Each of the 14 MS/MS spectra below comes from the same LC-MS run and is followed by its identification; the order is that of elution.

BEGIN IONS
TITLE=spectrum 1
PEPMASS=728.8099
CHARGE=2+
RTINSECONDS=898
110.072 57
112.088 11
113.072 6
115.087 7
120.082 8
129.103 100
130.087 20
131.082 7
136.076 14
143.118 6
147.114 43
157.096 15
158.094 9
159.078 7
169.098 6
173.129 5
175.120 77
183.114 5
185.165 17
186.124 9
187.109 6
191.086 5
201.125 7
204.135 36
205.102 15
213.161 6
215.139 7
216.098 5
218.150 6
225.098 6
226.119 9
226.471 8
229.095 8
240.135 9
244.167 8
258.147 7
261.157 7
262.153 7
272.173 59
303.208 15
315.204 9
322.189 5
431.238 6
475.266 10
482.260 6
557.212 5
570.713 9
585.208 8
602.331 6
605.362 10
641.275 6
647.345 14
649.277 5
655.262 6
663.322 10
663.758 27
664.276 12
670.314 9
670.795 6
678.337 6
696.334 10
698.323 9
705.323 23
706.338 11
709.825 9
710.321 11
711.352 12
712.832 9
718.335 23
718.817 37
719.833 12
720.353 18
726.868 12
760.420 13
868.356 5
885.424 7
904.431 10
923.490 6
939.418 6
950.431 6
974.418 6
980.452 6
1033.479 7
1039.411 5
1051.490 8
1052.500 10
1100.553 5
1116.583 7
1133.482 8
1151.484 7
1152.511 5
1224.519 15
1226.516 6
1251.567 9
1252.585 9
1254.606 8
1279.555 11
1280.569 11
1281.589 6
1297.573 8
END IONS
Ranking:
1. TMGGGGGGGGSFDSANK (prob. 0.90)
Identified fragments:
immonium F	120.082
y1-18	129.103
y1-17	130.087
y1	147.114
a2	205.102
y2	261.157
b8-18	557.212
y6-18	663.322
y10	939.418
y15	1224.519

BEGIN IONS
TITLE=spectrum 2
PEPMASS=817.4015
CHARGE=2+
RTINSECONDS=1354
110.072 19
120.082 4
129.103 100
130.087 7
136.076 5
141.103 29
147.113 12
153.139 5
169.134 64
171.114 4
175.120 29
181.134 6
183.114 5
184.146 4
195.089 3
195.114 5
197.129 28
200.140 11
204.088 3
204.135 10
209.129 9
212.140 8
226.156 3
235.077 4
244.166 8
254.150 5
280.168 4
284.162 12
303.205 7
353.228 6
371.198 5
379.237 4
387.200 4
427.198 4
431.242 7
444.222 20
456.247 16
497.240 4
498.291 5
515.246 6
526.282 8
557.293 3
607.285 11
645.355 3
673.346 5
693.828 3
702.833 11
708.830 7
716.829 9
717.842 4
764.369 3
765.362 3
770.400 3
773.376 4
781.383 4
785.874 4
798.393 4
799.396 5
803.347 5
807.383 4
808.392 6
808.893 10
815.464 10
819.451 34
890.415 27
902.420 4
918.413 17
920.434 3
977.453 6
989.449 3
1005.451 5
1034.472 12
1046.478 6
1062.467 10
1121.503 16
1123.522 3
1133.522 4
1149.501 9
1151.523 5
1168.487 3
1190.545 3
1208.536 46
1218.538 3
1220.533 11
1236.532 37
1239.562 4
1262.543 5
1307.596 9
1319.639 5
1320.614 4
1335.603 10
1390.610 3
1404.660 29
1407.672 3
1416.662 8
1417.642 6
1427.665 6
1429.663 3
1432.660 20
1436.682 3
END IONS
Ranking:
1. AKPVSSSSPWYGPDR (prob. 0.98)
Identified fragments:
immonium Y	136.076
y1	175.120
b2-17	183.114
b2	200.140
b3-17	280.168
b4-17	379.237
y3	387.200
y4-17	427.198
y4	444.222
y5	607.285
y13-18^2	708.830
y13^2	717.842
y14-17^2	773.376
prec-18^2	808.392
prec-17^2	808.893
y7	890.415
y8	977.453
y9-18	1046.478
y10	1151.523
y11-18	1220.533
y13-18	1416.662
y13-17	1417.642

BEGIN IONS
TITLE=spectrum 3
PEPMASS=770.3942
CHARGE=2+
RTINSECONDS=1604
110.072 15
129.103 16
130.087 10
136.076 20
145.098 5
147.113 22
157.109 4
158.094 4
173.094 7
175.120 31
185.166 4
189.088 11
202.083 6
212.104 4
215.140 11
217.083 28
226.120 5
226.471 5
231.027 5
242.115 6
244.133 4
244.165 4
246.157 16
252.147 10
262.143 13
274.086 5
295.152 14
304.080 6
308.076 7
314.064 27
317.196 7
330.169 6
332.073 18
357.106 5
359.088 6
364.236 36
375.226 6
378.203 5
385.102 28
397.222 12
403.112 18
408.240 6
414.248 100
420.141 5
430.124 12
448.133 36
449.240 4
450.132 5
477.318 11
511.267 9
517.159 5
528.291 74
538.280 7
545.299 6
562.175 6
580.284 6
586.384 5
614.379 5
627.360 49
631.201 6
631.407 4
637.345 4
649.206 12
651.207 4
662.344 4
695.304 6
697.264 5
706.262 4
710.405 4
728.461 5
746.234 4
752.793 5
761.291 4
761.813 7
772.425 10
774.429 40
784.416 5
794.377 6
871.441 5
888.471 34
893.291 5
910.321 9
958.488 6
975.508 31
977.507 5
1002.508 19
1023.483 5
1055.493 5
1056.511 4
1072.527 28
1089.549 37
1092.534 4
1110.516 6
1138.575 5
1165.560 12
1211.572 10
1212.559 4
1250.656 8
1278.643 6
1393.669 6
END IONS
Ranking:
1. RLQGPGTYEYLDK (prob. 0.90)
Identified fragments:
y1-18	129.103
y1-17	130.087
immonium Y	136.076
y1	147.113
y2-18	244.133
y2	262.143
y3	375.226
y4	538.280
b7	710.405
b9	1002.508
b10	1165.560
a11	1250.656
b11	1278.643
b12	1393.669
Further peaks fit a co-eluting peptide: SEITSTQVDMASSGK (2+, m/z 770.86): b2 217.083, b3 330.169, y4 378.203, y5 449.240, y7 695.304, y8 794.377, y10 1023.483, y11 1110.516

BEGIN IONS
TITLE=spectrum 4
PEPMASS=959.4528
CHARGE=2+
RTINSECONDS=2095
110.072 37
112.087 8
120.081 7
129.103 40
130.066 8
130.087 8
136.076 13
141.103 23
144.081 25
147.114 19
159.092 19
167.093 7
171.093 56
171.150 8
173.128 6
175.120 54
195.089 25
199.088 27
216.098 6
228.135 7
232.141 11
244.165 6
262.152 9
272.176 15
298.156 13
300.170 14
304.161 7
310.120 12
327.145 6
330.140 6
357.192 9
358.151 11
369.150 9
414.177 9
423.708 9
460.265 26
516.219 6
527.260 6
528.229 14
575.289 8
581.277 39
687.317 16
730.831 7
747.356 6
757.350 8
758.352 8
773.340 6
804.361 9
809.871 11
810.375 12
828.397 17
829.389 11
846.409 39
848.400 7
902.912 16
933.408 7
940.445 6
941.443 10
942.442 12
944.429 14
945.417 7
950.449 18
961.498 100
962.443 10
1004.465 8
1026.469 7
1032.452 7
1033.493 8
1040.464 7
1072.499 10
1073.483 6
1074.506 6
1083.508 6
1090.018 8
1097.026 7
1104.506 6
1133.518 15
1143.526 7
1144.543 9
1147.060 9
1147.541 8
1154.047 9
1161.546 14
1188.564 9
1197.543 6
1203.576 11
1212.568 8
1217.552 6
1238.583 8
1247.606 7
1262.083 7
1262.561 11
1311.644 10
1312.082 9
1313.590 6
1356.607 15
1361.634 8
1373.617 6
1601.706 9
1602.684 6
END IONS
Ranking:
1. IWGTSPDSIDAAEDRER (prob. 0.99)
Identified fragments:
immonium R-17	112.087
immonium W	159.092
y1	175.120
a2	272.176
b2	300.170
y2	304.161
b3	357.192
y3	460.265
b5-18	527.260
internal PDSID	528.229
y4	575.289
y10^2	581.277
y12^2	687.317
y13^2	730.831
b7	757.350
y6-17	758.352
y15^2	809.871
y15^2 M+1	810.375
y7-18	828.397
y7-17	829.389
y7	846.409
y16^2	902.912
prec-18^2	950.449
b10	1072.499
y9	1074.506
b11	1143.526
y10-17	1144.543
y10	1161.546
y12-17	1356.607
y12	1373.617
y15-17	1601.706

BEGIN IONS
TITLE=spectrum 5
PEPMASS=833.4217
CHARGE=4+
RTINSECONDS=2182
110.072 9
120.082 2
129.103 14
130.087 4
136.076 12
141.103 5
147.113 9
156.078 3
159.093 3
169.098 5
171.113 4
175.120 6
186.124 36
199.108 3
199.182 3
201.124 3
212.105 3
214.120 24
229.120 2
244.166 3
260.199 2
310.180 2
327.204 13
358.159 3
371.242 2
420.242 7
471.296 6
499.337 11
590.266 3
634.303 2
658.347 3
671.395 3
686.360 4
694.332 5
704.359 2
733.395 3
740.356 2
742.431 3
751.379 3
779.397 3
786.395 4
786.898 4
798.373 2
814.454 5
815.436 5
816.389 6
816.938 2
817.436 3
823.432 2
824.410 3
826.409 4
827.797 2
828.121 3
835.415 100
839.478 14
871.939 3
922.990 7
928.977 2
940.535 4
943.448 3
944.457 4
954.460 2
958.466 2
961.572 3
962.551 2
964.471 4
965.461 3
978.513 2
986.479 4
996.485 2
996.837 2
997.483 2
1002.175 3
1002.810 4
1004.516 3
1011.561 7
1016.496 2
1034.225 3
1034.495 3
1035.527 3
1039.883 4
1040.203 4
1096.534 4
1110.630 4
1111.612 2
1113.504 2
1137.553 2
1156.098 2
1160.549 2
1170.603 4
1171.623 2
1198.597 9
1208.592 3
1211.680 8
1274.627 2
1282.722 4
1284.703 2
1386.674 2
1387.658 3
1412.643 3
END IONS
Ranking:
1. NVIIWGNHSSSQYPDVNHATVATPAGDKPVR (prob. 0.99)
Identified fragments:
immonium H	110.072
immonium Y	136.076
immonium W	159.093
y1	175.120
y3^2	186.124
b2	214.120
b3-17	310.180
b3	327.204
y3	371.242
y8^2	420.242
y4	499.337
y7	742.431
y8	839.478
y18^2	922.990
y9	940.535
y27^3	964.471
y28^3	1002.175
y19^2	1004.516
y10	1011.561
y11	1110.630
y12	1211.680
y13	1282.722

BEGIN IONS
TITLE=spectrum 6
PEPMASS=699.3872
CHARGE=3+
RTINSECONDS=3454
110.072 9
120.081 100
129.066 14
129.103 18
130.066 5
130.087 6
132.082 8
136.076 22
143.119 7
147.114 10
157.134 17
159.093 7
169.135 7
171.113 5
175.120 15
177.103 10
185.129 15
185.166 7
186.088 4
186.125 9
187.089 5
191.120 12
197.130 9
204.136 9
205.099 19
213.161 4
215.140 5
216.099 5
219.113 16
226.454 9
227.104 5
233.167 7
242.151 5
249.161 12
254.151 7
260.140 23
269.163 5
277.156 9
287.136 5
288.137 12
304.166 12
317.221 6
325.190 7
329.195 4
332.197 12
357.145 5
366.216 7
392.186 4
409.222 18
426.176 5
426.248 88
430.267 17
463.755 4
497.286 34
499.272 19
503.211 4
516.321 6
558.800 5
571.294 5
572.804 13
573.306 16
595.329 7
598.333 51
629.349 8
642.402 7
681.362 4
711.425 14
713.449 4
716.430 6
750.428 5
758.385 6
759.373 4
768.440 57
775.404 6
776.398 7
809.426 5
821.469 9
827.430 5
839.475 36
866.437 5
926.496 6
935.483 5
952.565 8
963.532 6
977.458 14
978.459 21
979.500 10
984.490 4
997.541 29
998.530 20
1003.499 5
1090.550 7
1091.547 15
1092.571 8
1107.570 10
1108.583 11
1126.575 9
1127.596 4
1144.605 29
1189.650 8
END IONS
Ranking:
1. ESGTQKPVVAFIAGLTAPPGR (prob. 0.99)
Identified fragments:
immonium F	120.081
internal AG	129.066
internal VA-28	143.119
internal IA-28	157.134
internal PV-28	169.135
internal VA	171.113
y1	175.120
internal IA	185.129
internal AF-28	191.120
internal PV	197.130
internal LT	215.140
internal AF	219.113
internal IAG	242.151
internal GTQ	287.136
y3	329.195
internal AFI	332.197
b4-18	357.145
y4-17	409.222
y4	426.248
b9^2	463.755
y5	497.286
b10^2	499.272
b5	503.211
b11^2	572.804
b11^2 M+1	573.306
y6	598.333
b12^2	629.349
y7	711.425
y8-18	750.428
y8	768.440
b8-18	809.426
y9-18	821.469
b8	827.430
y9	839.475
b9	926.496
y10	952.565
b10	997.541
b11	1144.605

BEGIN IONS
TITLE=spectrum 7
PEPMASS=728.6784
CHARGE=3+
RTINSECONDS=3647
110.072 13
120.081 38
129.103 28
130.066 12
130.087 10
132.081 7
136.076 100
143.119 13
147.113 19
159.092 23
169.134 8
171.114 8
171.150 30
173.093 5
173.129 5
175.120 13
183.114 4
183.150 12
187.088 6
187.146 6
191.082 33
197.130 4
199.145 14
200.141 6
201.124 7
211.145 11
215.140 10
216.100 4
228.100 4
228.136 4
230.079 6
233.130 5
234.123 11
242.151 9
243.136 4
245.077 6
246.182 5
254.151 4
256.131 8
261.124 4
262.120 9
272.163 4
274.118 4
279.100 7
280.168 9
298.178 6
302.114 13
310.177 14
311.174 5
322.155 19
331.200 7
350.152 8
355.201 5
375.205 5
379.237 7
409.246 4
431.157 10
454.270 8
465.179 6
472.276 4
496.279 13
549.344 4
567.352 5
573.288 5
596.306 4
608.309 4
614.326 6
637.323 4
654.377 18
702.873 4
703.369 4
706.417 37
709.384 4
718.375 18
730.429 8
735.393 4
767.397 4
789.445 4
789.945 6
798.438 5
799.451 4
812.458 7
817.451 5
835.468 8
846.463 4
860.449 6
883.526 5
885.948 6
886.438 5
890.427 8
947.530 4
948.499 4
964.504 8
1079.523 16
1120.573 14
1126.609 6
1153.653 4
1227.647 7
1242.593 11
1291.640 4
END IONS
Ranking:
1. YWDWELTNETKPIWM(ox)R (prob. 0.99)
Identified fragments:
immonium Y	136.076
immonium W	159.092
y1	175.120
y2	322.155
b2	350.152
internal DWE	431.157
b3	465.179
y10-18^2	637.323
y5-64	654.377
y11^2	702.873
y11^2 M+1	703.369
y5	718.375
y12-64^2	735.393
y12^2	767.397
y6	846.463
y7	947.530
y9-64	1126.609
y10-64	1227.647
y10	1291.640

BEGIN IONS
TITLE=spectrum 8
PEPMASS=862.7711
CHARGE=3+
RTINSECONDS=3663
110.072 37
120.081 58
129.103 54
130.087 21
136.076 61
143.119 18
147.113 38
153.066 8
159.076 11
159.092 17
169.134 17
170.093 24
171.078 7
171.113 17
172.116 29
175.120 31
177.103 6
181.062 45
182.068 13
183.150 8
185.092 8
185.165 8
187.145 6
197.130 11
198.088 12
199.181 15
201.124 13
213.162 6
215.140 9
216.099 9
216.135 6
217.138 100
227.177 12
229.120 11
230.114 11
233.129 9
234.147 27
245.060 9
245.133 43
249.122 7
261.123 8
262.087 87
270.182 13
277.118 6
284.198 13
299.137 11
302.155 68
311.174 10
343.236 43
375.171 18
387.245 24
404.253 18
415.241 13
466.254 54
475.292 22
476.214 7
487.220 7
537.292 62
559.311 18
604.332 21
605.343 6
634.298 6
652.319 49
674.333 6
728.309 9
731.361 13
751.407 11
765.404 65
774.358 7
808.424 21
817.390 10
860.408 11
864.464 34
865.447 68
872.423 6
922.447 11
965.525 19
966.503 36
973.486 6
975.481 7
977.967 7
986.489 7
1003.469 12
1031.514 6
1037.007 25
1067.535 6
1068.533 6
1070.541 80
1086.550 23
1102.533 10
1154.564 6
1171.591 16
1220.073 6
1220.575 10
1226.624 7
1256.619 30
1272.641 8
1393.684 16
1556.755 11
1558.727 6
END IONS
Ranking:
1. MLGLVTQTSVYHWPIEGDSEPVK (prob. 0.99)
Identified fragments:
immonium H	110.072
y1-18	129.103
y1-17	130.087
immonium Y	136.076
y1	147.113
immonium W	159.092
a2	217.138
b2	245.133
internal GLV	270.182
internal LGL	284.198
b3	302.155
y3	343.236
a4	387.245
b4	415.241
y5	559.311
y6	674.333
y7	731.361
y8	860.408
y16^2	922.447
y9	973.486
y17-17^2	977.967
y17^2	986.489
y18^2	1037.007
y10	1070.541
y19^2	1086.550
y21^2	1171.591
y11	1256.619
y12	1393.684
y13	1556.755

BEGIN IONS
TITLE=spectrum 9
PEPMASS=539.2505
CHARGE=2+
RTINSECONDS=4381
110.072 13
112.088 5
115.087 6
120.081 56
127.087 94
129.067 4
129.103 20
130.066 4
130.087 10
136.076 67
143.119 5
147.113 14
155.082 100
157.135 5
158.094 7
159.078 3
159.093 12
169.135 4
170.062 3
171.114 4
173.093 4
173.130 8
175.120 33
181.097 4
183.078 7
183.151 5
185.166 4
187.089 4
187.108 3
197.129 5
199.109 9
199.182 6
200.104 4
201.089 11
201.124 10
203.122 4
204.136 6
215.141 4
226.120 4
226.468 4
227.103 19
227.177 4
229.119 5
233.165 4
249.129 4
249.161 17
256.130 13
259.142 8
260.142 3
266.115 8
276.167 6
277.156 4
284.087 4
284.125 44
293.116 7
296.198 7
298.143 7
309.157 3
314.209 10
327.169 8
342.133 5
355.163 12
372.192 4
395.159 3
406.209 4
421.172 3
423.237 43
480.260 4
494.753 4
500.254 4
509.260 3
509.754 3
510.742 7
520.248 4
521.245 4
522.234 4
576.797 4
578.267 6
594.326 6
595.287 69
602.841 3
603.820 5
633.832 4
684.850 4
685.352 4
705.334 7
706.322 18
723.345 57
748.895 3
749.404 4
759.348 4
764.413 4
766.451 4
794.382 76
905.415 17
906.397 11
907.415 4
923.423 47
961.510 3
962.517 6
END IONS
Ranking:
1. GPEAQGDFTR (prob. 0.99)
Identified fragments:
immonium R-17	112.088
immonium F	120.081
a2	127.087
b2	155.082
y1-17	158.094
internal EA-28	173.093
y1	175.120
internal EA-18	183.078
internal PE-28	199.109
internal AQ	200.104
internal EA	201.089
internal PE	227.103
a3	256.130
y2-17	259.142
b3-18	266.115
y2	276.167
b3	284.125
internal PEA	298.143
a4	327.169
b4	355.163
y3-17	406.209
internal GDFT	421.172
y3	423.237
y9^2	510.742
y4-18	520.248
b6-18	522.234
y5	595.287
y6-18	705.334
y6-17	706.322
y6	723.345
y7	794.382
y8-18	905.415
y8-17	906.397
y8	923.423

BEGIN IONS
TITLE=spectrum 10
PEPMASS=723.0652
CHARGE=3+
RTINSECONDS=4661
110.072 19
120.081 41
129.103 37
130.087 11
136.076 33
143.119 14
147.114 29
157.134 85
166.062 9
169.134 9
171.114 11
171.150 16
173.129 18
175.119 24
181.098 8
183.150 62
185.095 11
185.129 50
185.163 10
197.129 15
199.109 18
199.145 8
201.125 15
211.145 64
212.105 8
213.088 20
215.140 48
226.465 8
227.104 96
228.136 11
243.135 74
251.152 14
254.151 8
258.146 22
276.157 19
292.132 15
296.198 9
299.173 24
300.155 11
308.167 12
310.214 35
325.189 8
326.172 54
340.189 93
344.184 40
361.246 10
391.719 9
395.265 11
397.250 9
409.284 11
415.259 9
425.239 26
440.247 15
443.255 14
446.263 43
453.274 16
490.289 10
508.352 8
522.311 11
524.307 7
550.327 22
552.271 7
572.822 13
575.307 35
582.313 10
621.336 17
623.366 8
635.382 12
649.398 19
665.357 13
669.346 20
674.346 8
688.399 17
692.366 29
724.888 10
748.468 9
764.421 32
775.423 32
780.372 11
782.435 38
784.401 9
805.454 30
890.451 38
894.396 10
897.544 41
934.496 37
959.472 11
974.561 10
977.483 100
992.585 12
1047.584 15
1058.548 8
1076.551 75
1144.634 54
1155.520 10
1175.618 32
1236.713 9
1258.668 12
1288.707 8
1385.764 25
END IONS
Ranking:
1. IETVPELPLVVSDSIEGIEK (prob. 0.99)
Identified fragments:
y1-18	129.103
y1-17	130.087
y1	147.114
a2	215.140
b2	243.135
y2-18	258.146
y2	276.157
internal IEG	300.155
internal PLV	310.214
b3-18	326.172
internal PEL	340.189
b3	344.184
internal PLVV	409.284
a4	415.259
b4-18	425.239
b4	443.255
y4	446.263
internal ELPL	453.274
internal PELPL	550.327
y5	575.307
internal PELPLV	649.398
b6	669.346
b7-18	764.421
y7	775.423
b7	782.435
y8	890.451
y9-18	959.472
b9-18	974.561
y9	977.483
y10-18	1058.548
y10	1076.551
y11	1175.618
y12	1288.707
y13	1385.764

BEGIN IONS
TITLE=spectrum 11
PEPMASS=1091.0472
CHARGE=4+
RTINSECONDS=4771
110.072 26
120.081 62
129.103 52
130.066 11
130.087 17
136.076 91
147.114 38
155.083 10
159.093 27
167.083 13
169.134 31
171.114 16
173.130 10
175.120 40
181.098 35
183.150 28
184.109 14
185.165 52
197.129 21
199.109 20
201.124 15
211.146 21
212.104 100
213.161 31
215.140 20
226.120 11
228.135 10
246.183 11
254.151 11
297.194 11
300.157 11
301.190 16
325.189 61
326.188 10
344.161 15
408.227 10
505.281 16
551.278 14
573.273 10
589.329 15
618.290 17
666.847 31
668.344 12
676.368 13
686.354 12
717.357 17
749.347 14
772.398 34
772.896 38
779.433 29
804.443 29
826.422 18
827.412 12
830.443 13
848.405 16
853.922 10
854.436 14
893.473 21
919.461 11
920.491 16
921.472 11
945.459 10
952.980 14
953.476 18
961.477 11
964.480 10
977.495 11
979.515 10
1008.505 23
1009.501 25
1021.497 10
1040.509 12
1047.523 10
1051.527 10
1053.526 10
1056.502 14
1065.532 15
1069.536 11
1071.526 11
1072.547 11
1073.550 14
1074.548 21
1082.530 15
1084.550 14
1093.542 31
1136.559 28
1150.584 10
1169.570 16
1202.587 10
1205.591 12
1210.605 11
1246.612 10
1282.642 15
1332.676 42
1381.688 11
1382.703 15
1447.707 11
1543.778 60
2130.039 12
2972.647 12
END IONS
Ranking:
1. IVTGDGGYVLQDVPHLSDYISNLPTYPNPVQDNPSYSVVK (prob. 0.90)
Identified fragments:
immonium H	110.072
y1-18	129.103
y1-17	130.087
immonium Y	136.076
y1	147.114
y3^2	173.130
a2	185.165
b2	213.161
y2	246.183
internal NLP	325.189
internal PNPV	408.227
internal PTYPN	573.273
y12^2	666.847
y14^2	772.398
y14^2 M+1	772.896
y7	779.433
y15^2	853.922
y8	893.473
y17^2	952.980
y17^2 M+1	953.476
y9	1008.505
y18^2	1009.501
y10	1136.559
y12	1332.676
y14	1543.778

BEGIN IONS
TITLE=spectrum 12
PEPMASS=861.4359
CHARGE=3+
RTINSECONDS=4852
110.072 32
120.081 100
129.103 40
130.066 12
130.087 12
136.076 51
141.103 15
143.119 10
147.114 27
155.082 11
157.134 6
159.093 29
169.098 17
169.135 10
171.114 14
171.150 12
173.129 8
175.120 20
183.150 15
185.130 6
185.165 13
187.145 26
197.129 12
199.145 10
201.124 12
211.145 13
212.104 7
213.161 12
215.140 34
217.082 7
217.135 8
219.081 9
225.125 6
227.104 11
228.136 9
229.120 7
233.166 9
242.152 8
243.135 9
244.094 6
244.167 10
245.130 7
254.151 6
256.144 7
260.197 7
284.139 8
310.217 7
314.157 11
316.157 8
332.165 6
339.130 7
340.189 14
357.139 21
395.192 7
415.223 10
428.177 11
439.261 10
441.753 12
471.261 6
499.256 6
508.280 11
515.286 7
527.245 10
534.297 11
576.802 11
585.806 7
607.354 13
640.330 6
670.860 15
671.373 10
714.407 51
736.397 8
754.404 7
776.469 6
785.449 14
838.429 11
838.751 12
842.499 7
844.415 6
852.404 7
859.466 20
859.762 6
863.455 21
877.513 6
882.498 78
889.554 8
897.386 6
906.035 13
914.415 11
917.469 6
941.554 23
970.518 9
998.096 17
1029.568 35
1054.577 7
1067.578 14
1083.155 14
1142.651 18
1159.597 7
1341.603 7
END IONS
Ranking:
1. MSIASFYNPGSDAVIFPAPELVEK (prob. 0.90)
Identified fragments:
immonium F	120.081
y1-18	129.103
y1-17	130.087
immonium Y	136.076
y1	147.114
b2	219.081
b3-18	314.157
b3	332.165
internal PEL	340.189
internal PAPE	395.192
internal PGSDA	428.177
internal PELV	439.261
y8^2	441.753
internal PAPEL	508.280
y9^2	515.286
internal PGSDAV	527.245
y6	714.407
y7	785.449
y8	882.498
b8-17	897.386
b8	914.415
y9	1029.568
y10	1142.651

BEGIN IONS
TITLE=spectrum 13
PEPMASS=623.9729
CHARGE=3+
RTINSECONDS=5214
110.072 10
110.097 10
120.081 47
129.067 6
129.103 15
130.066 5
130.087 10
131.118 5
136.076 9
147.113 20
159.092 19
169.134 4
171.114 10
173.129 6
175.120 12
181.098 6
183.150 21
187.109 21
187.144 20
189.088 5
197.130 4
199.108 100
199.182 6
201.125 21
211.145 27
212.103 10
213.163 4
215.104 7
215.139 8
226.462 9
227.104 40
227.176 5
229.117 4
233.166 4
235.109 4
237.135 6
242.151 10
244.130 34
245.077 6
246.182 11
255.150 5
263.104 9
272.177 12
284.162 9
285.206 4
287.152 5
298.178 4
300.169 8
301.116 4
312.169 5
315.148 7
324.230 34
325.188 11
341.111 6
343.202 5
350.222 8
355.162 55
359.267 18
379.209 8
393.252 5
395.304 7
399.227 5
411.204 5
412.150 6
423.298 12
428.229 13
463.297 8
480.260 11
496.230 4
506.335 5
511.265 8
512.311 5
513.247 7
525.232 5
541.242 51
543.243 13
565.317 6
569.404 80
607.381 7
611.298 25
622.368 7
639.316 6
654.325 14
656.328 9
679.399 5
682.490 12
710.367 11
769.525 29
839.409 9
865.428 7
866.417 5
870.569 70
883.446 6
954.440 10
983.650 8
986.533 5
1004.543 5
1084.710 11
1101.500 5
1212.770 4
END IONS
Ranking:
1. ENDALLIFDEVMTGFR (prob. 0.90)
Identified fragments:
immonium F	120.081
y1	175.120
b3-18	341.111
y3	379.209
y7-18^2	411.204
b4-18	412.150
y4	480.260
b5-18	525.232
b5	543.243
y5	611.298
b6	656.328
y6	710.367
y7	839.409
y8	954.440
y9	1101.500

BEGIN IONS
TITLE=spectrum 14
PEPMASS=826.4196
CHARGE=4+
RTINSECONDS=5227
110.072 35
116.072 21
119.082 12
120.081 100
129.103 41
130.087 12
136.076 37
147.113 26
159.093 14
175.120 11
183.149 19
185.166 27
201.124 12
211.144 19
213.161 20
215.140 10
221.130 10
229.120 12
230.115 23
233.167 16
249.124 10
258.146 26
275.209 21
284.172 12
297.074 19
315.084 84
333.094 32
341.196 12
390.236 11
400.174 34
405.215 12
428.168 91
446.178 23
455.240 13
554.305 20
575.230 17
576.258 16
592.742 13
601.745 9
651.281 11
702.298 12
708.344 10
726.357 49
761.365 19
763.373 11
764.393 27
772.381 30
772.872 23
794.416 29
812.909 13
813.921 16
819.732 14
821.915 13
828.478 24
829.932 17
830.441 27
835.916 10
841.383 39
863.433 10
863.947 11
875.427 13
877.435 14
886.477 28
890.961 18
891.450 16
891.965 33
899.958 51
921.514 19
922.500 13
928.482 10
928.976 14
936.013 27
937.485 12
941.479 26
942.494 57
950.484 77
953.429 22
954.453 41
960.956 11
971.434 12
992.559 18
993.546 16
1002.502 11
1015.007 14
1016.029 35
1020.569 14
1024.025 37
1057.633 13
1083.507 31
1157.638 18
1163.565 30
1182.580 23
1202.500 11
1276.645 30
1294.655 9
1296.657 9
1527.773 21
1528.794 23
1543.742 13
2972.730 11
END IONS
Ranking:
1. TQDEEVGDGTTSVIVLAGEMLHVAEAFIDKK (prob. 0.90)
Identified fragments:
immonium H	110.072
immonium F	120.081
y1-18	129.103
y1-17	130.087
y1	147.113
b2	230.115
y2	275.209
y3	390.236
b6	702.298
y14^2	794.416
prec-18^4	821.915
y15^2	829.932
y16^2	886.477
y8	921.514
y17^2	936.013
y18^2	992.559
y9	1020.569
y10	1157.638
b23-18^2	1182.580

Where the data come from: enzyme=trypsin. Ion dissociation was performed by HCD.